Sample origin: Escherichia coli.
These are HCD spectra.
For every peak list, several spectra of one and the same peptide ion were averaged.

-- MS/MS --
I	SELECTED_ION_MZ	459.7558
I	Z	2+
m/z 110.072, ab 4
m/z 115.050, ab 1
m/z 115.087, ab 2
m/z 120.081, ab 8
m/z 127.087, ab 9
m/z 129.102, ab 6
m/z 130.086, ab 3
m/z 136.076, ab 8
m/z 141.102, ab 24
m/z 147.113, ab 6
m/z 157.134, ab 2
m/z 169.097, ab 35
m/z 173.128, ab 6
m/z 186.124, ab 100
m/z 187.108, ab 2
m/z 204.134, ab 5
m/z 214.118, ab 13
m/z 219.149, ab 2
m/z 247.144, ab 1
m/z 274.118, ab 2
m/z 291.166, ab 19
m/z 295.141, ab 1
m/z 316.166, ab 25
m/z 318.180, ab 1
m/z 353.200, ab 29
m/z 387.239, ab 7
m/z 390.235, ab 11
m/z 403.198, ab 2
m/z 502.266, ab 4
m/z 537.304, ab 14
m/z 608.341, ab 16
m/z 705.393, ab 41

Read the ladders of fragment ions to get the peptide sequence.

With m/z 459.7558 and charge 2+, the precursor has a neutral mass of 917.497 Da.

y-ion ladder, read starting at the C-terminus, from H2O plus a proton (19.018):
y1 147.113: +128.095 = K
y2 204.134: +57.021 = G
y3 291.166: +87.032 = S
y4 390.235: +99.069 = V
y5 537.304: +147.069 = F
y6 608.341: +71.037 = A
y7 705.393: +97.052 = P
What remains between the final y ion and the whole peptide (MH+)? 213.11 = a gap (could be G + R, or N + V, in either order)

So far the sequence reads <gap 213.11>PAFVSGK, with masses in place of the unread parts.

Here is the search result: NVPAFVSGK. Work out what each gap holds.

NV accounts for the 213.11 gap (calc. 213.111).
The peptide's calculated mass is 917.497 Da.

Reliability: very high
Peak identities: imm F at 120.081; y1-H2O at 129.102; y1-NH3 at 130.086; internal-PA-CO at 141.102; y1 at 147.113; internal-PA at 169.097; a2 at 186.124; y2-NH3 at 187.108; y2 at 204.134; b2 at 214.118; internal-FV-CO at 219.149; internal-FV at 247.144; y3 at 291.166; internal-PAF at 316.166; internal-AFV at 318.180; y7²⁺ at 353.200; y4 at 390.235; internal-PAFVS at 502.266; y5 at 537.304; y6 at 608.341; y7 at 705.393